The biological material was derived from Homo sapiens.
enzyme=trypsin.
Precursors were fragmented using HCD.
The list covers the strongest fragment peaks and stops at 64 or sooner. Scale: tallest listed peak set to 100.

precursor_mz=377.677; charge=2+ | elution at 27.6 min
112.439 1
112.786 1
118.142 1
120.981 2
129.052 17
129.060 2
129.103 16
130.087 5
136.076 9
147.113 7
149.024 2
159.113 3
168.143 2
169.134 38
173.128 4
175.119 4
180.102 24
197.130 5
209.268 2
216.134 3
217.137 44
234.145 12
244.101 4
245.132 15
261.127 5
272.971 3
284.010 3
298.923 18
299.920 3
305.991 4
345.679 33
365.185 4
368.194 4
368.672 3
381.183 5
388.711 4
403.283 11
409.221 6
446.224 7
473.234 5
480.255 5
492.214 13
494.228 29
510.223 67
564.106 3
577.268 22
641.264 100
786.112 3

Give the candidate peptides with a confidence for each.
LMEM[Oxidation]SK, 98%

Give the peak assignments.
147.113 [y1] | 234.145 [y2] | 381.183 [y3] | 510.223 [y4] | 641.264 [y5] | 245.132 [b2] | 129.103 [y1-H2O] | 130.087 [y1-NH3] | 216.134 [y2-H2O] | 446.224 [y4-CH4SO] | 492.214 [y4-H2O] | 577.268 [y5-CH4SO] | 217.137 [a2] | 345.679 [precursor-CH4SO^2+] | 368.672 [precursor-H2O^2+]